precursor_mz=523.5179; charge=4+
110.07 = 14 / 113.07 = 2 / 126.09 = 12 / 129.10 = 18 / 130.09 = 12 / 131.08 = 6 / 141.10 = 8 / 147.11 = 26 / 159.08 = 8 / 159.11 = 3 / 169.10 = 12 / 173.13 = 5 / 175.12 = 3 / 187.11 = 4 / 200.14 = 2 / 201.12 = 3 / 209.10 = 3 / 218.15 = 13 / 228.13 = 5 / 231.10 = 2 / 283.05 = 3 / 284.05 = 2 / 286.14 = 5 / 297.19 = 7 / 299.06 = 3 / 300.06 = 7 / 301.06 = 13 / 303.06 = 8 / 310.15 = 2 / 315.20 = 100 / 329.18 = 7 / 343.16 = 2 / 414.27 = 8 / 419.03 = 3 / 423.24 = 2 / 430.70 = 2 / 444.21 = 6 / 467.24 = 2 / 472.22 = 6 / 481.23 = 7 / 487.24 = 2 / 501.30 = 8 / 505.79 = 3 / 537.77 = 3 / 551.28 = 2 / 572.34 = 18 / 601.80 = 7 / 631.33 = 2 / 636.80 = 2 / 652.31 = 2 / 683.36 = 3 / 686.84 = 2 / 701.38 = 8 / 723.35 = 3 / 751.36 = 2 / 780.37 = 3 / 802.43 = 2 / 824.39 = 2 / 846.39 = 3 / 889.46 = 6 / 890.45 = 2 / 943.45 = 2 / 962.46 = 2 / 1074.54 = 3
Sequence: [Acetyl]-TGKDAHATHLQSTEASVPAK (0.99)
Molecular formula: C88H143N27O32
Monoisotopic mass: 2090.0392 Da
Intensity explained: 78%
Bonds covered: 16 of 19
Residues the ladder does not order: T1-K3, A5-H6
Peak annotations:
ion	m/z
imm H	110.07
y1-H2O	129.10
y1-NH3	130.09
int AS-CO	131.08
int PA-CO	141.10
y1	147.11
int AS	159.08
int SV-CO	159.11
int PA	169.10
int SV	187.11
y2-H2O	200.14
y2-NH3	201.12
int AH	209.10
y2	218.15
int TE	231.10
y3-H2O	297.19
int HAT	310.15
y3	315.20
b3	329.18
y4	414.27
int ATHL	423.24
b4	444.21
b9-H2O++	472.22
b9++	481.23
y5	501.30
b10++	537.77
y6	572.34
b11++	601.80
b12-NH3++	636.80
b6	652.31
y7-H2O	683.36
b13-H2O++	686.84
y7	701.38
b7	723.35
b14-H2O++	751.36
y8	802.43
b8	824.39
y9	889.46
b9-H2O	943.45
b10	1074.54

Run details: Source organism: Homo sapiens. Cleavage enzyme: trypsin. MS/MS fragmentation: HCD.